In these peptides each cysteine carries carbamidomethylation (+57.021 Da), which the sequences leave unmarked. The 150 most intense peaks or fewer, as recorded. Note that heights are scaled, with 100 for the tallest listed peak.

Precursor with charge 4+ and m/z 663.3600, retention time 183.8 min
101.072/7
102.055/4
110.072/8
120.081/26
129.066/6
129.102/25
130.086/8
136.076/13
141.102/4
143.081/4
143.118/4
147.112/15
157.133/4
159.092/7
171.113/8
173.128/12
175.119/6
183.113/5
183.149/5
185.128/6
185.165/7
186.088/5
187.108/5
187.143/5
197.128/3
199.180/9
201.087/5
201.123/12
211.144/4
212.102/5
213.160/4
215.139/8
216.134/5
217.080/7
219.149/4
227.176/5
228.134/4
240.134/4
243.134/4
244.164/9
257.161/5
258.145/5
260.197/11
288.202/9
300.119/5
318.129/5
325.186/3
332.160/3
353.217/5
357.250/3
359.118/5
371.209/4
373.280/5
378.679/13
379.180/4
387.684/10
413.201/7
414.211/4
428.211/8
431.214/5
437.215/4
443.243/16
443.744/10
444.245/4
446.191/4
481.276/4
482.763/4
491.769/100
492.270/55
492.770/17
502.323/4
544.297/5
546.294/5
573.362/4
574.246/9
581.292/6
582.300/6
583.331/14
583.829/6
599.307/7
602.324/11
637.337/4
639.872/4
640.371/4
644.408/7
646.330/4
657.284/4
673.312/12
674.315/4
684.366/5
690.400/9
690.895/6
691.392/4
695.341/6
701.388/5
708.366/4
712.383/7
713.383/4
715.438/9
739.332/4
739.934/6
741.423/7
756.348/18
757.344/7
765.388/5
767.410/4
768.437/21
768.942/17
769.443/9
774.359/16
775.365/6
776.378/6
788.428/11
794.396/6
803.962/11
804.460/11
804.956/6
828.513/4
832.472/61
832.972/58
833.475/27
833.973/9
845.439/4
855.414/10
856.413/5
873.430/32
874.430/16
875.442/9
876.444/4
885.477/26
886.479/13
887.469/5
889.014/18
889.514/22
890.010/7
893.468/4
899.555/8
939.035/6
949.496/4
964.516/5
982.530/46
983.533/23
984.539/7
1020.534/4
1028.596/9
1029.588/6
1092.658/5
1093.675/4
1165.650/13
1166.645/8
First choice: SKDDQVTVIGAGVTLHEALAAAELLK with an M+1 precursor
Estimated confidence: probable, 90%
Share of listed intensity explained: 47%; Bond coverage: 22 of 25; Organism: Homo sapiens; Residues whose order the peaks leave open: S1-K2
Interpreted peaks: 832.472 = y17^2 | 832.972 = y17^2 M+1 | 873.430 = b8 | 833.475 = y17^2 M+2 | 129.102 = y1-18 | 889.514 = y18^2 M+1 | 768.437 = y15^2 | 889.014 = y18^2 | 756.348 = b7-18 | 768.942 = y15^2 M+1 | 874.430 = b8 M+1 | 774.359 = b7 | 147.112 = y1 | 583.331 = y11^2 | 1165.650 = y11 | 378.679 = b7-18^2 | 673.312 = b6 | 804.460 = y16^2 M+1 | 260.197 = y2 | 803.962 = y16^2 | 387.684 = b7^2 | 855.414 = b8-18 | 769.443 = y15^2 M+2 | 690.400 = y13^2 | 715.438 = y7 | 1028.596 = y10 | 574.246 = b5 | 833.973 = y17^2 M+3 | 428.211 = b8-18^2 | 110.072 = imm H | 130.086 = y1-17 | 1166.645 = y11 M+1 | 899.555 = y9 | 890.010 = y18^2 M+2 | 101.072 = imm Q | 739.934 = y14^2 | 690.895 = y13^2 M+1 | 775.365 = b7 M+1 | 583.829 = y11^2 M+1 | 804.956 = y16^2 M+2 | 186.088 = int(GAG) | 216.134 = b2 | 359.118 = int(DDQ) | 856.413 = b8-18 M+1 | 258.145 = int(GVT) | 187.143 = y3^2 | 373.280 = y3 | 437.215 = b8^2 | 639.872 = y12^2 | 502.323 = y4 | 640.371 = y12^2 M+1 | 828.513 = y8 | 240.134 = int(GVT-18) | 379.180 = b7-18^2 M+1 | 446.191 = b4 | 845.439 = a8 | 674.315 = b6 M+1 | 573.362 = y5 | 228.134 = int(AGV) | 691.392 = y13^2 M+2 | 102.055 = imm E

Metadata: The sample was obtained from Homo sapiens. Recorded for this sample: material: prostate tissue, FFPE radical prostatectomy; method: Super-SILAC spike-in standard, Q Exactive; extract: whole cell protein extract, FASP digest, SAX fractionation. The sample was digested using trypsin. Tandem mass spectra were obtained by HCD.